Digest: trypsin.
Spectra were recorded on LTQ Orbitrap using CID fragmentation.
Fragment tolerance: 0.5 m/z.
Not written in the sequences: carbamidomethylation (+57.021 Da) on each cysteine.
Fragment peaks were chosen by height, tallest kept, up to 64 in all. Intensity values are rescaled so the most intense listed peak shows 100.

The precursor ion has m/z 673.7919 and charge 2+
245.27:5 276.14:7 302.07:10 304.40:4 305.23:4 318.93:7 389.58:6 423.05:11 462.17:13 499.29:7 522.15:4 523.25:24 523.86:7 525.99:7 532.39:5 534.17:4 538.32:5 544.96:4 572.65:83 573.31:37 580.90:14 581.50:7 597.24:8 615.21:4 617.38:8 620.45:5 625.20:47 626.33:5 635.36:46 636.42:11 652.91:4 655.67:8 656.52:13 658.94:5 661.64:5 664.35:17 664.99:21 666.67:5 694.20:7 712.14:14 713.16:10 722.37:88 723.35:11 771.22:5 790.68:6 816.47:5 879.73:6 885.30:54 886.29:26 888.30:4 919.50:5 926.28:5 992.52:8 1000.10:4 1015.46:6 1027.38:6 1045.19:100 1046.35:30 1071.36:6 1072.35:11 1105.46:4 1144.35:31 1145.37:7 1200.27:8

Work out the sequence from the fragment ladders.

Charge 2+ and m/z 673.7919 put the neutral mass of the precursor at 1345.569 Da.

The y ions, taken from the C-terminus, build up from water plus a proton (19.018):
y2 276.14: +257.12 = tentatively A + W, or C(+57.02) + P, or E + K/Q, or R + T, order unknown
y3 423.05: +146.91 = F
y4 538.32: +115.27 = D
y5 635.36: +97.04 = P
y6 722.37: +87.01 = S
y7 885.30: +162.93 = Y
y8 1045.19: +159.89 = C(+57.02)
y9 1144.35: +99.16 = V
MH+ - last y ion: 202.23 = tentatively A + M, or D + S, or T + T, order unknown

The b ions, taken from the N-terminus, build up from a proton (1.007):
b? 302.07: +301.06 = tentatively D + W, order unknown
b? 462.17: +160.10 = C(+57.02)
b? 625.20: +163.03 = Y
b? 712.14: +86.94 = S
b? 1071.36: +359.22 = an unassigned stretch
b? 1200.27: +128.91 = E
MH+ less water exceeds the last b ion by 128.30, corresponding to K/Q

These steps get as far as <gap 202.23>VCYSPDFE(K/Q), leaving the gaps open.

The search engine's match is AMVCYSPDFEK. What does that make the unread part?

202.23 Da is AM, whose residues add up to 202.078.
Peptide mass: 1345.568 Da (calculated).

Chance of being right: 99%
Interpreted peaks: y8 at 1045.19; y6 at 722.37; y9^2 at 572.65; y7 at 885.30; b5 at 625.20; y5 at 635.36; y9 at 1144.35; y8 iso1 at 1046.35; y7 iso1 at 886.29; y8^2 at 523.25; precursor-H2O^2 at 664.99; b6 at 712.14; b4 at 462.17; y3 at 423.05; y5 iso1 at 636.42; y6 iso1 at 723.35; b3 at 302.07; b10 at 1200.27; a5 at 597.24; y9 iso1 at 1145.37; y2 at 276.14; b6-H2O at 694.20; b9 at 1071.36; y8-H2O at 1027.38; b5 iso1 at 626.33; y4 at 538.32